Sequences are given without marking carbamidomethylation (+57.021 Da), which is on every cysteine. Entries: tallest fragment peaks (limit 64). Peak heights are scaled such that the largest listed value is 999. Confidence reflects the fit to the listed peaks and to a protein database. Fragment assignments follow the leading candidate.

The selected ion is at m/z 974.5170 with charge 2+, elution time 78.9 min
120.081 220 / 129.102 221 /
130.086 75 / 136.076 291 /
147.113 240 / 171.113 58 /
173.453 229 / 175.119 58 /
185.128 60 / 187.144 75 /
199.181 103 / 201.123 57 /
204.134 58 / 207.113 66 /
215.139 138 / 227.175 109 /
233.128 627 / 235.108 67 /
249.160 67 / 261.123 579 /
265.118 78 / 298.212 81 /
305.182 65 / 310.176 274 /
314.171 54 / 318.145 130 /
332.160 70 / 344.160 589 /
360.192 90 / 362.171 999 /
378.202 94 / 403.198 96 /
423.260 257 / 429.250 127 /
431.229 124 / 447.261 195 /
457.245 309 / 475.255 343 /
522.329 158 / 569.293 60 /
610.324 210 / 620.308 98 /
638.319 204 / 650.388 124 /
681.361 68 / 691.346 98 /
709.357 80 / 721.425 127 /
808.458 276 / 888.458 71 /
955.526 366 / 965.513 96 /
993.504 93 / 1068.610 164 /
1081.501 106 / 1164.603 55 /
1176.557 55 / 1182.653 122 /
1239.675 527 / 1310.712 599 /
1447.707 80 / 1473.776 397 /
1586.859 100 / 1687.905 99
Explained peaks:
y1	147.113
y2	310.176
y3	423.260
y4	522.329
y5	650.388
y6	721.425
y7	808.458
y8	955.526
y9	1068.610
y10	1182.653
y11	1239.675
y12	1310.712
y13	1473.776
y14	1586.859
y15	1687.905
b2	261.123
b3	362.171
b4	475.255
b5	638.319
b6	709.357
b9	993.504
y1-H2O	129.102
y1-NH3	130.086
b3-H2O	344.160
b4-H2O	457.245
b5-H2O	620.308
b6-H2O	691.346
a2	233.128
a4	447.261
a5	610.324
a6	681.361
prec-H2O++	965.513
int(TL-CO)	187.144
int(YA-CO)	207.113
int(TL)	215.139
int(YA)	235.108
int(YT)	265.118
int(YTL-H2O)	360.192
int(YTL)	378.202
immonium F	120.081
immonium Y	136.076
Leading candidate: PYTLYAGNLFSAQVLYK
Certainty: high
Runners-up: nothing close
Modified residues: none | Elemental formula: C94H138N20O25 | Theoretical neutral mass: 1947.0142 Da | Error: +2.7 ppm | Matched intensity: 83% | Cleavages seen: 15 of 16 | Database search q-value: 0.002 | Protein match: Periplasmic component of nickel/cobalt ECF transporter, NikK (SMUL_1631, A0AA86AMC1) | Residues: 148-164 | Species: Sulfurospirillum multivorans | Neutral mass: 1947.019 Da

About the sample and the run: Species listed for the study: Sulfurospirillum multivorans and Sulfurospirillum cavolei NBRC 109482. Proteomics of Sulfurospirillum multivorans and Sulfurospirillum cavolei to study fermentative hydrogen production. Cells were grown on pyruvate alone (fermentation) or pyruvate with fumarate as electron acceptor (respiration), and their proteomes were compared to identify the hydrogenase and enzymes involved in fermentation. Sample details: material: cells; extract: crude extract, short SDS gel cleanup. Enzyme: trypsin. Spectra were acquired by HCD fragmentation; the instrument was Orbitrap Fusion.